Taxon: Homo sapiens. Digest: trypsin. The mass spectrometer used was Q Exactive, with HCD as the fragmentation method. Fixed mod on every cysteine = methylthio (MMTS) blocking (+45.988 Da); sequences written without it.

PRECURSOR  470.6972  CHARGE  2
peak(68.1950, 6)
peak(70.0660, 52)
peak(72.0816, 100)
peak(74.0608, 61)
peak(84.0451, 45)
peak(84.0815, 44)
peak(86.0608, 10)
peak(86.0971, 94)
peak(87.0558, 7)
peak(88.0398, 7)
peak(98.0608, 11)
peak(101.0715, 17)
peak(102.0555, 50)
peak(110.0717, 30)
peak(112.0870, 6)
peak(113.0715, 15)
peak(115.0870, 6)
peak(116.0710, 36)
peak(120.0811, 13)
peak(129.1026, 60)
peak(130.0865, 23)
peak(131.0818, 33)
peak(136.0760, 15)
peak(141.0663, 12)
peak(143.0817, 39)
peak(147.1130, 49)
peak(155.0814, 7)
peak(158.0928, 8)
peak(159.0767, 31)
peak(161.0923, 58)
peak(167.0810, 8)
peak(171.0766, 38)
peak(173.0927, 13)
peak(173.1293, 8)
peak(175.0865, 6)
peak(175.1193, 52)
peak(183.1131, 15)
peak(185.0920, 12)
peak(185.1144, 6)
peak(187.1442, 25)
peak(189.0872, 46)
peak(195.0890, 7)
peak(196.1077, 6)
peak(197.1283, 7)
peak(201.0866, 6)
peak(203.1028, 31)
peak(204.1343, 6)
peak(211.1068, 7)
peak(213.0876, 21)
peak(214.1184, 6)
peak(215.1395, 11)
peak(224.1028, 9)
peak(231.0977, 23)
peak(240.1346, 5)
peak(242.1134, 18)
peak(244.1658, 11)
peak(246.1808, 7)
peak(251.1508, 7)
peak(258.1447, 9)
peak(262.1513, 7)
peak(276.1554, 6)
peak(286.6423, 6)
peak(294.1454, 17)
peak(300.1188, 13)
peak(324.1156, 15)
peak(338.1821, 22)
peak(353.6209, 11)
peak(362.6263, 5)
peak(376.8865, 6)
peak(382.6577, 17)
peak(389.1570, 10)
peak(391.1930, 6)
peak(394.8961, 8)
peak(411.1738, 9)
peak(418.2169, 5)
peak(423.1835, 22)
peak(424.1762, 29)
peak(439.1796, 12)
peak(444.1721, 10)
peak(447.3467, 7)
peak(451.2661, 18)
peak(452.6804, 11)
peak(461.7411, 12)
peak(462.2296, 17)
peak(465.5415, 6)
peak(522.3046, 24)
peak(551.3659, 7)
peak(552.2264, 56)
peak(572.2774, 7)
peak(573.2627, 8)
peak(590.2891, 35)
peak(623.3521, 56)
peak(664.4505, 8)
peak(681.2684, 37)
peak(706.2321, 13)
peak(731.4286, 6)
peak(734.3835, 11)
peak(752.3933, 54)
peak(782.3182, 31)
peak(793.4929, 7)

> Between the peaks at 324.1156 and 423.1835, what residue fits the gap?
The distance between the peaks is 99.0679, which fits the residue mass of valine (V), 99.0684.

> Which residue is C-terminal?
R (arginine).

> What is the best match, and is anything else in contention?
* GTTEEVCR (0.99)

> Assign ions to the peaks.
- 175.12: y1
- 324.12: y2
- 423.18: y3
- 552.23: y4
- 681.27: y5
- 782.32: y6
- 159.08: b2
- 158.09: y1-NH3
- 382.66: y6-H2O^2
- 141.07: b2-H2O
- 242.11: b3-H2O
- 131.08: a2
- 72.08: Imm-V
- 74.06: Imm-T
- 84.05: Imm-E-H2O
- 102.06: Imm-E
- 112.09: Imm-R-NH3
Looks chimeric with: STETALYR, 2+, precursor 470.74. Ions: b2 189.09, y2 338.18, y3 451.27, y4 522.30, y5 623.35, y6 752.39